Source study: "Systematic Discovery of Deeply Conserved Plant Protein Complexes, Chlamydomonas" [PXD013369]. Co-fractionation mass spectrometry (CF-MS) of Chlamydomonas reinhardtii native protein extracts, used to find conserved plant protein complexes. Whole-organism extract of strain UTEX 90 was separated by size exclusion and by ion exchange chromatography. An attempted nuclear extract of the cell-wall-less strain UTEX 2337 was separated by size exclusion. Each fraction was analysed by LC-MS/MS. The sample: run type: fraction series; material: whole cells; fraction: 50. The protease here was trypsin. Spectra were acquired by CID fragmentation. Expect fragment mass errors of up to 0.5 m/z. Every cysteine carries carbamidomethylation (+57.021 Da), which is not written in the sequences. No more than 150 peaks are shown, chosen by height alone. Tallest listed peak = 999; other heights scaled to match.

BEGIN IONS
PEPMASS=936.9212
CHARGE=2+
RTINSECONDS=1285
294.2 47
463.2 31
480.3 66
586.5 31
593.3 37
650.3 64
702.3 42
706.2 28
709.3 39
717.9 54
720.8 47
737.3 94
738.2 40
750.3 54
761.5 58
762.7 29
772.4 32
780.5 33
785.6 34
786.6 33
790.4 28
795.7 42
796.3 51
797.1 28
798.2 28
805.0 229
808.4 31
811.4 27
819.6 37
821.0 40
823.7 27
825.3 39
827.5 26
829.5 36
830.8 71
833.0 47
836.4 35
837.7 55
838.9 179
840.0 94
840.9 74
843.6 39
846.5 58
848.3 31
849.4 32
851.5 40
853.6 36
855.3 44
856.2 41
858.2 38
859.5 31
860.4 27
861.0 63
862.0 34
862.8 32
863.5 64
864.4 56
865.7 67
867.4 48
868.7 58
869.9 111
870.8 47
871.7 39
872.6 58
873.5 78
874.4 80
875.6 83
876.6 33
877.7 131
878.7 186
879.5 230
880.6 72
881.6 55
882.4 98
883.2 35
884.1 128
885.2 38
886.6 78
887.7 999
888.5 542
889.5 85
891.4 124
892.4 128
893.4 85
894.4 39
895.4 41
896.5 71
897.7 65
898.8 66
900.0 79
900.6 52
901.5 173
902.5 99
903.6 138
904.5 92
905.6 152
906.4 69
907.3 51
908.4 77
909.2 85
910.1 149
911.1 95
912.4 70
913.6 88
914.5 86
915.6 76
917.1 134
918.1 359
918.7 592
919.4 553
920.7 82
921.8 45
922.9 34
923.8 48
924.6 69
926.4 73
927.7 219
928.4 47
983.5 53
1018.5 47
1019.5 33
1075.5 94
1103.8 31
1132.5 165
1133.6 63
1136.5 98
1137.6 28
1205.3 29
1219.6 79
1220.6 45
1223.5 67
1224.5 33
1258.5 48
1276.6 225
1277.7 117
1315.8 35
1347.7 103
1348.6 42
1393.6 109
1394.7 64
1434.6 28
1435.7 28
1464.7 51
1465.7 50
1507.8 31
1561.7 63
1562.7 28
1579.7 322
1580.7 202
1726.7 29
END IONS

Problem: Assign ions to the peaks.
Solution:
294.2: y(2)
480.3: y(4)
593.3: y(5)
650.3: y(6)
737.3: y(7)
874.4: y(8)
1018.5: y(10)
1075.5: y(11)
1132.5: y(12)
1219.6: y(13)
1276.6: y(14)
1347.7: y(15)
1434.6: y(16)
805.0: y(18)^2
1136.5: b(13)
1223.5: b(14)
1393.6: b(16)
1464.7: b(17)
1579.7: b(18)
1726.7: b(19)
463.2: y(4)-17
1258.5: y(14)-18
780.5: b(9)-18
1561.7: b(18)-18
738.2: y(7)+i
1019.5: y(10)+i
1133.6: y(12)+i
1137.6: b(13)+i
1220.6: y(13)+i
1224.5: b(14)+i
1277.7: y(14)+i
1348.6: y(15)+i
1394.7: b(16)+i
1435.7: y(16)+i
1465.7: b(17)+i
1562.7: b(18)-18+i
1580.7: b(18)+i

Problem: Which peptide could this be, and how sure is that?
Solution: YTSSSAGSGGSGHSGIADFK, almost certain

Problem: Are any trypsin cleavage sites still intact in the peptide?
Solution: No missed sites.

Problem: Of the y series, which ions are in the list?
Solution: y2, y4, y5, y6, y7, y8, y10, y11, y12, y13, y14, y15, y16 and y18.

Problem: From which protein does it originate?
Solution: Uncharacterized protein (CHLRE_02g142206v5, A0A2K3E4D4), residues 85 to 104.